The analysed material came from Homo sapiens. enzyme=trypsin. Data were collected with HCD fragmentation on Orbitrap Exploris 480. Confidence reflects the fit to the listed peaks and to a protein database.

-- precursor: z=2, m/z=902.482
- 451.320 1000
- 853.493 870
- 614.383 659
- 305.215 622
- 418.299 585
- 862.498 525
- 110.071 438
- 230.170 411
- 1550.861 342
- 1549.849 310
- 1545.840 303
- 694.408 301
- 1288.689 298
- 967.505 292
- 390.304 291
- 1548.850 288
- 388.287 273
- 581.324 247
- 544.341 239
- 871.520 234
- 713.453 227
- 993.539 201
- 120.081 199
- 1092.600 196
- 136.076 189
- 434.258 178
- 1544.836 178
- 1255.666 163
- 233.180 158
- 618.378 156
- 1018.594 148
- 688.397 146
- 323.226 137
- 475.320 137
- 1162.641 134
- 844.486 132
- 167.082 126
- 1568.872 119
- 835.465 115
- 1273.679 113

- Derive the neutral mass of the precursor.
  Subtract 1.00728 from the m/z and multiply the result by 2: 1802.949 Da.

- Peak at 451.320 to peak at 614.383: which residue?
  Gap of 163.063 observed, consistent with residue mass 163.063 for tyrosine (Y).

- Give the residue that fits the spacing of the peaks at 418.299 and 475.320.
  The residue matching the gap of 57.021 is glycine (G), residue mass 57.021.

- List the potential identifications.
  [TMTpro]-IGS[Phospho]GSFGTVYK[TMTpro]
How sure: 95%

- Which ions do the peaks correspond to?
  120.081 → imm F
136.076 → imm Y
305.215 → cleaved tag
390.304 → a1
418.299 → b1
451.320 → y1
475.320 → b2
544.341 → b3-98
614.383 → y2
688.397 → b5-98
713.453 → y3
835.465 → b6-98
853.493 → parent-98^2
871.520 → y5
993.539 → b8-98
1018.594 → y6
1092.600 → b9-98
1162.641 → y8
1255.666 → b10-98
1288.689 → y10-98

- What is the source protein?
  Serine/threonine-protein kinase B-raf (BRAF, P15056), residues 463 to 473; it is shared, with other genes numbering 1.

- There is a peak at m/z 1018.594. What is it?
  m/z 1018.594 corresponds to y6, i.e. the last 6 residues (FGTVYK), charge 1+.

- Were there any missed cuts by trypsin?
  Missed cleavages: none.